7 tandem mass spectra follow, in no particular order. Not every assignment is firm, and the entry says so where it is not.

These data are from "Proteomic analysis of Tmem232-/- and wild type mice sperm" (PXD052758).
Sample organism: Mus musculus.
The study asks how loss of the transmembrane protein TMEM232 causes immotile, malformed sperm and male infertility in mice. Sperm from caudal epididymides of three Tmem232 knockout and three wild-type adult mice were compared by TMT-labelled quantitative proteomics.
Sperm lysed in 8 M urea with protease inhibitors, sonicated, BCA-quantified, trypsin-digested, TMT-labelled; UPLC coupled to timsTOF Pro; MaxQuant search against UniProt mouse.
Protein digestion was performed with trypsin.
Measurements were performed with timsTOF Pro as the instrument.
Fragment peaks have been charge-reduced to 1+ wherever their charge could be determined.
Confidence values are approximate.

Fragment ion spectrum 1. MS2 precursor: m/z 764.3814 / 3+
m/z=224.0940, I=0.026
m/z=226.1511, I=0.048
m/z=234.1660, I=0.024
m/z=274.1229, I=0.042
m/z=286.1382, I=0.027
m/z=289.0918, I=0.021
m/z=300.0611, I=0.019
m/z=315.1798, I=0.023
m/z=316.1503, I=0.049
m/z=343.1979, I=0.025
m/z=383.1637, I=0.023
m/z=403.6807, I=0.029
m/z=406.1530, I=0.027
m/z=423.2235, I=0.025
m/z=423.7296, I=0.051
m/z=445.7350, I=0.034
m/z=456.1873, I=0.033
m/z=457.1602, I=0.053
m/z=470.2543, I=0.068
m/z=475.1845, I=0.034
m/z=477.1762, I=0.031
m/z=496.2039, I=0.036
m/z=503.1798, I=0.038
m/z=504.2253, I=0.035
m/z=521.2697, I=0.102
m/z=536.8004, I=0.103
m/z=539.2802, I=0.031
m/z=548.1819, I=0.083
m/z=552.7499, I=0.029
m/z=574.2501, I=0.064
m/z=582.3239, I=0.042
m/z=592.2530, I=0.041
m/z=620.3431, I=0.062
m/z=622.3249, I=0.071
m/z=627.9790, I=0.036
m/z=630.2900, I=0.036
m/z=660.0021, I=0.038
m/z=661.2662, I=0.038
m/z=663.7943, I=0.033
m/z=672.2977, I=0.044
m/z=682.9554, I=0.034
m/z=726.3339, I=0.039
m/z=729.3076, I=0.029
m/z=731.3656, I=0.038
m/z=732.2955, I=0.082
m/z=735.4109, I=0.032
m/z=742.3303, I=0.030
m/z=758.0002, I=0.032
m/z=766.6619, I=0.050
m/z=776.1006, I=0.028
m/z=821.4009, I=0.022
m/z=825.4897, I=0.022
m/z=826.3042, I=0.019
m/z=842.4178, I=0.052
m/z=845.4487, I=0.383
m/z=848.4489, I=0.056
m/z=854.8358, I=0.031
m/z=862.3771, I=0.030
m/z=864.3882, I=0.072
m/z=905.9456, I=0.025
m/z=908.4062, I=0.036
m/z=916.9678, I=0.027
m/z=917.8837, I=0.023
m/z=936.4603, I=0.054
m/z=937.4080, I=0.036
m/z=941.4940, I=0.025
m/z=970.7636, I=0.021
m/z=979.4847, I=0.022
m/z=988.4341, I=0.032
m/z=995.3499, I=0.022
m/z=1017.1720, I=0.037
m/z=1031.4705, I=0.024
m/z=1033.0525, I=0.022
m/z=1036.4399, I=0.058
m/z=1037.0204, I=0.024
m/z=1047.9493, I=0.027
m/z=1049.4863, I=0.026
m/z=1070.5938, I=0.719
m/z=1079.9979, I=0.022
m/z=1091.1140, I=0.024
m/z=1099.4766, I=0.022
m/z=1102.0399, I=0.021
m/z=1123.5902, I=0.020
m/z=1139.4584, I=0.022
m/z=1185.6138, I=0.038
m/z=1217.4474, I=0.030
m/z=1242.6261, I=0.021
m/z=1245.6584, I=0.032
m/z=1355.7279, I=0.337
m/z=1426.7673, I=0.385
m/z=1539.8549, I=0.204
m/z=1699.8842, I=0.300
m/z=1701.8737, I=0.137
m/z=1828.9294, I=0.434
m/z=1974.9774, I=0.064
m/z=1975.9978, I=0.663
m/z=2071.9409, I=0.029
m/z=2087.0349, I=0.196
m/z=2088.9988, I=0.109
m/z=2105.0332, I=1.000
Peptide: SVEFEC[+57.0215]LALGDPKPQVTWSK 99%
Molecular formula: C103H159N25O32S; Protein's organism: Mus musculus; Measured neutral mass: 2290.122 Da; Residues the ladder does not order: S1-V2, P12-K13, P14-Q15, W18-K20
Annotated peaks: 521.2697 = y4, 620.3431 = y5, 845.4487 = y7, 423.2235 = y7²⁺, 1070.5938 = y9, 1185.6138 = y10, 1242.6261 = y11, 1355.7279 = y12, 1426.7673 = y13, 1539.8549 = y14, 1699.8842 = y15, 1828.9294 = y16, 1975.9978 = y17, 2105.0332 = y18, 316.1503 = b3, 592.2530 = b5, 1049.4863 = b9, 936.4603 = b17²⁺, 731.3656 = y6-NH3, 905.9456 = y16-H2O²⁺, 979.4847 = y17-H2O²⁺, 2087.0349 = y18-H2O, 574.2501 = b5-H2O, 1031.4705 = b9-H2O, 274.1229 = int(C[+57.0215]L), 286.1382 = int(LGD)

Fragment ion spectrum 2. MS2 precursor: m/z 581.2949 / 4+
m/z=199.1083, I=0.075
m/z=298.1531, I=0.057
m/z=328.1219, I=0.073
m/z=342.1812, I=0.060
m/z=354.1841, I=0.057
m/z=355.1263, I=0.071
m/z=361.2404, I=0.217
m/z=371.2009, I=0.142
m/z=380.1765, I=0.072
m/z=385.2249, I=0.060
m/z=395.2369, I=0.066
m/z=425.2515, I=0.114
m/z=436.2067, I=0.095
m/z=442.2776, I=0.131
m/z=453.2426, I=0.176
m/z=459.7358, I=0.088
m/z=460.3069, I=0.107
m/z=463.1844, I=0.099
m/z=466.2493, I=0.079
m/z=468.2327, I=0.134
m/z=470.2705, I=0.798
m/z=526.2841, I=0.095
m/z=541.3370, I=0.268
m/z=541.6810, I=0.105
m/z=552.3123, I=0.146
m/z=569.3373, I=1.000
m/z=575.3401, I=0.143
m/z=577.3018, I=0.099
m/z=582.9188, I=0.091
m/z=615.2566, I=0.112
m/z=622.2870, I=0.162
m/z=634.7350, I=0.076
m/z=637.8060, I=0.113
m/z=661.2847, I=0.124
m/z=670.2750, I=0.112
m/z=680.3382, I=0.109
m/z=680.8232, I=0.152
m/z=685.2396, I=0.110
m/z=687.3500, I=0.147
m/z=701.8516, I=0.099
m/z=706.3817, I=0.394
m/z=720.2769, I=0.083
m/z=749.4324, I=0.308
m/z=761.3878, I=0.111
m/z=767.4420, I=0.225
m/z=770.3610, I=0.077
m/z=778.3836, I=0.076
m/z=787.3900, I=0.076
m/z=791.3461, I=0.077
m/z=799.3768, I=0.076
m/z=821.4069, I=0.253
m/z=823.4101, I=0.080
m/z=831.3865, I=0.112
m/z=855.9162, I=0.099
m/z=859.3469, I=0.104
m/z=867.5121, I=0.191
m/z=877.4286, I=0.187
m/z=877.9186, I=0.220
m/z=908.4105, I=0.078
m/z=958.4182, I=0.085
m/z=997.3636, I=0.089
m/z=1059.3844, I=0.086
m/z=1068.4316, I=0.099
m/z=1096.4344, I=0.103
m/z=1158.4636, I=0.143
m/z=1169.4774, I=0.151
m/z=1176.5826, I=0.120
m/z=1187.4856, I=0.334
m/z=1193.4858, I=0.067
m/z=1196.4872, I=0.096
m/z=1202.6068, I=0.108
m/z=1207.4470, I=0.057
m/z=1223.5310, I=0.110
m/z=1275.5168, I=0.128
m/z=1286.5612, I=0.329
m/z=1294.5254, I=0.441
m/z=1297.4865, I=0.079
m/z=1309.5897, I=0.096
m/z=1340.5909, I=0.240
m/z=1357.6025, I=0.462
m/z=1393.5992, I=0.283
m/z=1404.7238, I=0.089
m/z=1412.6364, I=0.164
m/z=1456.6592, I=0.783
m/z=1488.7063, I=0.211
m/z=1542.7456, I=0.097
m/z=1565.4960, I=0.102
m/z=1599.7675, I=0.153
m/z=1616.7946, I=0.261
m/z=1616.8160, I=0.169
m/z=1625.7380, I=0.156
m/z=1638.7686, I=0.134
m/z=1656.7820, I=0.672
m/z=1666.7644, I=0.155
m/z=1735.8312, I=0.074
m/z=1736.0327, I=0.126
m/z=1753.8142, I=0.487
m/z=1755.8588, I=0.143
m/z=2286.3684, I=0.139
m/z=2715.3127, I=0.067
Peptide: KQNVVPTVVAVGGDVDMDVLTK with a calcium ion in place of two protons (+37.947 Da) (unlocalised) 90%
Protein's organism: Mus musculus; Measured neutral mass: 2321.150 Da
Annotated peaks: 361.2404 = y3, 460.3069 = y4, 575.3401 = y5, 706.3817 = y6, 859.3469 = y7, 958.4182 = y8, 1187.4856 = y11, 1286.5612 = y12, 1357.6025 = y13, 1456.6592 = y14, 778.3836 = y15²⁺, 1656.7820 = y16, 1753.8142 = y17, 877.4286 = y17²⁺, 371.2009 = b3, 470.2705 = b4, 569.3373 = b5, 767.4420 = b7, 1616.7946 = b16, 1169.4774 = y11-H2O, 1340.5909 = y13-NH3, 1638.7686 = y16-H2O, 1735.8312 = y17-H2O, 354.1841 = b3-NH3, 453.2426 = b4-NH3, 552.3123 = b5-NH3, 749.4324 = b7-H2O, 425.2515 = b8-NH3²⁺, 1599.7675 = b16-NH3, 442.2776 = a4, 199.1083 = int(PT)

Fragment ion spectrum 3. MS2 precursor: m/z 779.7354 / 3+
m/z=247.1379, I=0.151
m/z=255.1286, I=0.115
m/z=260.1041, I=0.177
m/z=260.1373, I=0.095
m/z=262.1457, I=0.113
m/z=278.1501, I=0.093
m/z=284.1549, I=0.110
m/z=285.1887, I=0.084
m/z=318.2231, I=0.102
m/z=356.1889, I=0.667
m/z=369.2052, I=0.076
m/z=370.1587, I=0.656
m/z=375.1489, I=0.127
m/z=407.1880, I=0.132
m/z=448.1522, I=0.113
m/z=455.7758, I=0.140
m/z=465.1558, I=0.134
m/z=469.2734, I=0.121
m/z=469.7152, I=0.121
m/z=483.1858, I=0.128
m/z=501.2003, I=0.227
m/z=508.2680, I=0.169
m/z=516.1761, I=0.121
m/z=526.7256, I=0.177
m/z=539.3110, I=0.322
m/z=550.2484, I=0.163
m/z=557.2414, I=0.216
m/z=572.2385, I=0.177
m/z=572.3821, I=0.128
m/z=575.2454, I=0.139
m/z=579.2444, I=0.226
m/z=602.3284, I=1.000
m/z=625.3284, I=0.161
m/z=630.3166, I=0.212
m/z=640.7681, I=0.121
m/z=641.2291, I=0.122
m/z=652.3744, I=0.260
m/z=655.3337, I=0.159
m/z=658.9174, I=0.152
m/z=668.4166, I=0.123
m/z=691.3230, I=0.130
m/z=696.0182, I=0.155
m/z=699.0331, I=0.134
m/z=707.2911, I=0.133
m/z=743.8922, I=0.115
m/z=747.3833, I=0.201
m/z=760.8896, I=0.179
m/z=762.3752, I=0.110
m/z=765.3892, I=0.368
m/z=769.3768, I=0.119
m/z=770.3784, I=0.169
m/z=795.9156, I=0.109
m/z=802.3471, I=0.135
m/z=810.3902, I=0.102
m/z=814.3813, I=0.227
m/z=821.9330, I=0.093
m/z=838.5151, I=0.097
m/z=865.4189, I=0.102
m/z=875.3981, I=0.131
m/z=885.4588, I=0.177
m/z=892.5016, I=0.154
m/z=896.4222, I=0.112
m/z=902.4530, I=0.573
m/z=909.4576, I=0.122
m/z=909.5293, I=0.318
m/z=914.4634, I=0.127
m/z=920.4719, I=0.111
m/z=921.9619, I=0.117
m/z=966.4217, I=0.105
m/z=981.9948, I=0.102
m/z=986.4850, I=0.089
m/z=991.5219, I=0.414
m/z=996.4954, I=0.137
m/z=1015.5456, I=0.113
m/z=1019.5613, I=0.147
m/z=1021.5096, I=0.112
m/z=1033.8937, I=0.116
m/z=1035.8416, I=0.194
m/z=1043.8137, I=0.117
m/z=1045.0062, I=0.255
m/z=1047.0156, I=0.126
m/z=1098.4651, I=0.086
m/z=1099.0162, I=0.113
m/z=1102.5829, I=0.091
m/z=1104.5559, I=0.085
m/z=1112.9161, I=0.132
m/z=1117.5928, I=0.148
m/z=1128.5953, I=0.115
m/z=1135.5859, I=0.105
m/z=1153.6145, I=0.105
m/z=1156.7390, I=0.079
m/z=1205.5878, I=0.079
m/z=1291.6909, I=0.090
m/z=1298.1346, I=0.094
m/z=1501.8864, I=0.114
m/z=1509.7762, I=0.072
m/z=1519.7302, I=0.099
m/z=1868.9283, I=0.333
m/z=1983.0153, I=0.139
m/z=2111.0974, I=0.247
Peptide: NLQLDYADLYLIHYPVQMK 99%
Molecular formula: C109H165N25O30S; Protein's organism: Mus musculus; Measured neutral mass: 2336.184 Da; Residues the ladder does not order: N1-Q3, D5-Y6, A7-L9, P15-Q17, M18-K19
Annotated peaks: 278.1501 = y2, 602.3284 = y5, 765.3892 = y6, 902.4530 = y7, 1015.5456 = y8, 508.2680 = y8²⁺, 1128.5953 = y9, 1291.6909 = y10, 795.9156 = y13²⁺, 1868.9283 = y15, 991.5219 = y16²⁺, 356.1889 = b3, 469.2734 = b4, 1047.0156 = y17-NH3²⁺, 1021.5096 = b17-H2O²⁺, 465.1558 = int(DYAD)

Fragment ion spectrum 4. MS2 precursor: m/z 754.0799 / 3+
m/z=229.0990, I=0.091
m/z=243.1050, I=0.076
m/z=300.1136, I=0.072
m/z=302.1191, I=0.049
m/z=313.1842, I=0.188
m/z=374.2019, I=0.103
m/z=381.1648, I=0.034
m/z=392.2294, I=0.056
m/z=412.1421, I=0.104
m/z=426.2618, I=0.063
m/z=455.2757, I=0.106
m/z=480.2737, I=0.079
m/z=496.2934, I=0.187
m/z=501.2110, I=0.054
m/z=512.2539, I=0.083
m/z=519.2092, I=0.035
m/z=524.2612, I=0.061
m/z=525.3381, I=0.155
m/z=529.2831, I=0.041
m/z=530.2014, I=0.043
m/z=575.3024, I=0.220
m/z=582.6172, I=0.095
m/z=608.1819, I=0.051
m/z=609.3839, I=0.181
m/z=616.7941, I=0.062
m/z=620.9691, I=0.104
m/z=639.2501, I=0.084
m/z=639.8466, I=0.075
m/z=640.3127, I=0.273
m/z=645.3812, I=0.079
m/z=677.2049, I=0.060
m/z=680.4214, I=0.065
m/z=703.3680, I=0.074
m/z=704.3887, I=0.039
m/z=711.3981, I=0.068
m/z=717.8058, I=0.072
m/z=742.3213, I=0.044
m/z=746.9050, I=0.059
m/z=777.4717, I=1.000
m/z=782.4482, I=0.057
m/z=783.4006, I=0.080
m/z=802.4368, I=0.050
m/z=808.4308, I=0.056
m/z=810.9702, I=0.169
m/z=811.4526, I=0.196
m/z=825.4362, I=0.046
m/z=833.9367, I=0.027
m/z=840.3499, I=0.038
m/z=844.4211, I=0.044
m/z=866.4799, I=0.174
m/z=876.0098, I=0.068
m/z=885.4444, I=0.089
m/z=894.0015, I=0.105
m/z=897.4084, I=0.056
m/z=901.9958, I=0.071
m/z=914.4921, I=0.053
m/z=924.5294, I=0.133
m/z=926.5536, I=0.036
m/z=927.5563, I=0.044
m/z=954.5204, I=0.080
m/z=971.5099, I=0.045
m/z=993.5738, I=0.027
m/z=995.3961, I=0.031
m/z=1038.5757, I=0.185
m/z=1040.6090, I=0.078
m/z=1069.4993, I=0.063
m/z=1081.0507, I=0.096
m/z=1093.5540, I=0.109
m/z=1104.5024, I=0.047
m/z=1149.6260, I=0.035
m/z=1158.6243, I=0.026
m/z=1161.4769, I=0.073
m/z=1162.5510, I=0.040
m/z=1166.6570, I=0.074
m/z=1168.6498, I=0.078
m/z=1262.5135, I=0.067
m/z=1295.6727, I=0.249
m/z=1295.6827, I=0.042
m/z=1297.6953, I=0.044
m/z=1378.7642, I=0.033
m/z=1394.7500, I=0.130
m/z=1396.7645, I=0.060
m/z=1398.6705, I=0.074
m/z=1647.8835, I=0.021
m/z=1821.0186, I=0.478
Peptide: C[+57.0215]IALAQ[-17.0265]LLVEQNFPAIAIHR 75%
Measured neutral mass: 2259.218 Da
Annotated peaks: 496.2934 = y4, 609.3839 = y5, 680.4214 = y6, 777.4717 = y7, 924.5294 = y8, 1038.5757 = y9, 1166.6570 = y10, 1295.6827 = y11, 1394.7500 = y12, 810.9702 = y14²⁺, 901.9958 = y16²⁺, 529.2831 = b5, 640.3127 = b6, 866.4799 = b8, 1149.6260 = y10-NH3, 575.3024 = y10-NH3²⁺, 802.4368 = y14-NH3²⁺

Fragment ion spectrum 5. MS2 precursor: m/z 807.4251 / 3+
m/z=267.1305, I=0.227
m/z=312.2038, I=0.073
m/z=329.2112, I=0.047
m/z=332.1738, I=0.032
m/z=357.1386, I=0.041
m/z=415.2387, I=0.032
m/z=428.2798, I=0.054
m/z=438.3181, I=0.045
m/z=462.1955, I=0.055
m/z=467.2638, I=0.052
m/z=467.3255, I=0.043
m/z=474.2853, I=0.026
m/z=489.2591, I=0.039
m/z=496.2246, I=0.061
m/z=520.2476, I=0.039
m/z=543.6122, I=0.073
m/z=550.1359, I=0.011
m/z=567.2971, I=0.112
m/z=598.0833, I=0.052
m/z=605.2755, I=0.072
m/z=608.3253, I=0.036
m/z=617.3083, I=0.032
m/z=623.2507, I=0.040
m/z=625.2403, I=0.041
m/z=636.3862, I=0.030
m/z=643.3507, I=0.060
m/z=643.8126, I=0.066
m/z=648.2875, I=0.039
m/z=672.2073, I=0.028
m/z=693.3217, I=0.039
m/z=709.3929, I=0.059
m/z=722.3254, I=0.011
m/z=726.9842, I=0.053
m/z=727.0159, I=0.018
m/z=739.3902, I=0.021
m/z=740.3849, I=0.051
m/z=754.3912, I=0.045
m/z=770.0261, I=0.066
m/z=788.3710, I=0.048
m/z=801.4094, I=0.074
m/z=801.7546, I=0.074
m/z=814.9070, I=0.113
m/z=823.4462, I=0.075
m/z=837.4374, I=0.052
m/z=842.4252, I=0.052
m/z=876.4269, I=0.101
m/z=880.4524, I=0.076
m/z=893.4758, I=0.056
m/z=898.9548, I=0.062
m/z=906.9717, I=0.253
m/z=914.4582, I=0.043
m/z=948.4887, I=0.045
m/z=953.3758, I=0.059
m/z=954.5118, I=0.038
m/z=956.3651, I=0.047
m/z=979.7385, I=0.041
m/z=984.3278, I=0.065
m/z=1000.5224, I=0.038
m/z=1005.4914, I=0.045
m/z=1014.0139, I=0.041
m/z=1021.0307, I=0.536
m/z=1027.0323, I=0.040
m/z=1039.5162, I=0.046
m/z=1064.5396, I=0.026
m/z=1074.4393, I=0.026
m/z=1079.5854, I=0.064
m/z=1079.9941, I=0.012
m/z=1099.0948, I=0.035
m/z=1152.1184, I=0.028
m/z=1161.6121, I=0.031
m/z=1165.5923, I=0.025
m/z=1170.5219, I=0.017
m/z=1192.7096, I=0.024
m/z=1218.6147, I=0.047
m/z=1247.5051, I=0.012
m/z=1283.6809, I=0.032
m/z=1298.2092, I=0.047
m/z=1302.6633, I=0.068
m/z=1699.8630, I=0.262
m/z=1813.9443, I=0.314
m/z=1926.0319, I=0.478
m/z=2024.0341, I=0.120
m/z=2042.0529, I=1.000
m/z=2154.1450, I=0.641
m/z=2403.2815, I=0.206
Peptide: RPVINAGDGVGEHPTQALLDIFT 90%
Molecular formula: C107H170N30O34; Protein's organism: Mus musculus; Measured neutral mass: 2419.253 Da; Residues the ladder does not order: R1-D8, V10-E12, P14-Q16, F22-T23
Annotated peaks: 267.1305 = y2, 608.3253 = y5, 823.4462 = b8, 880.4524 = b9, 1165.5923 = b12, 1302.6633 = b13, 814.9070 = b16²⁺, 1699.8630 = b17, 906.9717 = b18²⁺, 1926.0319 = b19, 1021.0307 = b20²⁺, 2154.1450 = b21, 876.4269 = y17-H2O²⁺, 954.5118 = b19-H2O²⁺, 2024.0341 = b20-NH3, 801.4094 = parent-H2O³⁺, 801.7546 = parent-NH3³⁺

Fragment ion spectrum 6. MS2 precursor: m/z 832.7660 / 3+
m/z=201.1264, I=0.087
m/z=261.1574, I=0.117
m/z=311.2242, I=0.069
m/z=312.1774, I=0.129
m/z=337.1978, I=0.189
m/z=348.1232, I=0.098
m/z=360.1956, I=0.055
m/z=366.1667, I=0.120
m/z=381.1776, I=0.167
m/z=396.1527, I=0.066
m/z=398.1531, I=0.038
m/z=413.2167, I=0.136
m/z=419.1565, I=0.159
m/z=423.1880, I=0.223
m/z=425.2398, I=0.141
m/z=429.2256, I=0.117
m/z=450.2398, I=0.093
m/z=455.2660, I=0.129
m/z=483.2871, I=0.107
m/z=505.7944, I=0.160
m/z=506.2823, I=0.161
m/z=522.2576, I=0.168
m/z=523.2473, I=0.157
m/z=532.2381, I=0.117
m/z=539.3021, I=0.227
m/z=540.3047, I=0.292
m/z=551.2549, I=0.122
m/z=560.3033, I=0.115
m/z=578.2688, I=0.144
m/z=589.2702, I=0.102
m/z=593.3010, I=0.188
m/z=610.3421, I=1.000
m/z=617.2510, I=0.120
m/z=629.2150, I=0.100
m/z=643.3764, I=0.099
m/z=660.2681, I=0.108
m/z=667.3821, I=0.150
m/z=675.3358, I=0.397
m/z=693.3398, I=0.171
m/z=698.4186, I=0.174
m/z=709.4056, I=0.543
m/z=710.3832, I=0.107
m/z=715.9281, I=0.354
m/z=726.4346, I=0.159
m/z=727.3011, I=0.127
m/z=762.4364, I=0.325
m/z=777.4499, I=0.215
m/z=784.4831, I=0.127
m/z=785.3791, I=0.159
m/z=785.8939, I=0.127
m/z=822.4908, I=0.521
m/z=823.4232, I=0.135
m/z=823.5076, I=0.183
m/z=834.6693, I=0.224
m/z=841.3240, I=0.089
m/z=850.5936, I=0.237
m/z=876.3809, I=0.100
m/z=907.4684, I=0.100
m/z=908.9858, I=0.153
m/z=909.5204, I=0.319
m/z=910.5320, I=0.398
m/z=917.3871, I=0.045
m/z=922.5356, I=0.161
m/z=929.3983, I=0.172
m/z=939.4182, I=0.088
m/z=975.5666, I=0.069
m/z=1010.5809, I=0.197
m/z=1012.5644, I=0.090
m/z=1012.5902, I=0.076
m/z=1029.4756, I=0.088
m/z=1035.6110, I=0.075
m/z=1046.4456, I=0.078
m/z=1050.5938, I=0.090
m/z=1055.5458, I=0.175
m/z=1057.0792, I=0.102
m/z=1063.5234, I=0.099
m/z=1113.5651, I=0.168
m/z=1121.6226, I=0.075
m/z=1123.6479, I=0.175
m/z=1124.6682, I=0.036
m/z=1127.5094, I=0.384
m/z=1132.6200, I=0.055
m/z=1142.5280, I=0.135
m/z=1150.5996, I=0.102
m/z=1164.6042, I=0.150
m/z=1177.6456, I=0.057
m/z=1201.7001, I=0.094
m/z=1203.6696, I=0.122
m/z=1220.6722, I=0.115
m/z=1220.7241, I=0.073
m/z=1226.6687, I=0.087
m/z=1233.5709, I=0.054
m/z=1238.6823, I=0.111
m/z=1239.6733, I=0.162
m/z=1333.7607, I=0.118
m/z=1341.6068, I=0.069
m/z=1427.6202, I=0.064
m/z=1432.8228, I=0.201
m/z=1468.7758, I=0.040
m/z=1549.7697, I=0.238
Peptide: VATDYMTYTVIDITSLVAGAVHR 99%
Molecular formula: C111H178N28O35S; Protein's organism: Mus musculus; Measured neutral mass: 2495.276 Da; Residues the ladder does not order: V1-D4, Y5-T9, V10-I11, G19-V21, H22-R23
Annotated peaks: 312.1774 = y2, 539.3021 = y5, 610.3421 = y6, 709.4056 = y7, 822.4908 = y8, 909.5204 = y9, 455.2660 = y9²⁺, 1010.5809 = y10, 505.7944 = y10²⁺, 1123.6479 = y11, 1238.6823 = y12, 1055.5458 = y19²⁺, 1046.4456 = b9, 1220.6722 = y12-H2O, 1333.7607 = y13-H2O, 667.3821 = y13-H2O²⁺, 1432.8228 = y14-H2O, 532.2381 = b5-H2O, 1127.5094 = b10-H2O, 366.1667 = int(TYT)

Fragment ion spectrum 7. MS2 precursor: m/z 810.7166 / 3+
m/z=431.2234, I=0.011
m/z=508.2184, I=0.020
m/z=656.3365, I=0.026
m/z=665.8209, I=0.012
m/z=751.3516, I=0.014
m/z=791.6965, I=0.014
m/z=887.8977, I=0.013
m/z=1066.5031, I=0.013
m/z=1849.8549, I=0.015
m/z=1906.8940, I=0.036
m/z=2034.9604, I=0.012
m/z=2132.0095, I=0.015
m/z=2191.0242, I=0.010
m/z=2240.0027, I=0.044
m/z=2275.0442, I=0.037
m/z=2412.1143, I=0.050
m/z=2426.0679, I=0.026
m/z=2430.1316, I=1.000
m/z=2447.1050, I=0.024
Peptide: GPSGPQGP[+15.9949]SGPP[+15.9949]GPKGNSGEPGAP[+15.9949]GNK 10%; else GPSGPQGPSGP[+15.9949]P[+15.9949]GPKGNSGEPGAP[+15.9949]GNK 10%; else GPSGPQGPSGPP[+15.9949]GP[+15.9949]KGNSGEPGAP[+15.9949]GNK 10%
Measured neutral mass: 2429.128 Da
Annotated peaks, assuming the first: 431.2234 = y4, 656.3365 = y7, 1849.8549 = y20, 1906.8940 = y21, 2034.9604 = y22, 2132.0095 = y23, 1066.5031 = y23²⁺, 665.8209 = b15²⁺, 751.3516 = b17²⁺, 887.8977 = b20²⁺, 2430.1316 = parent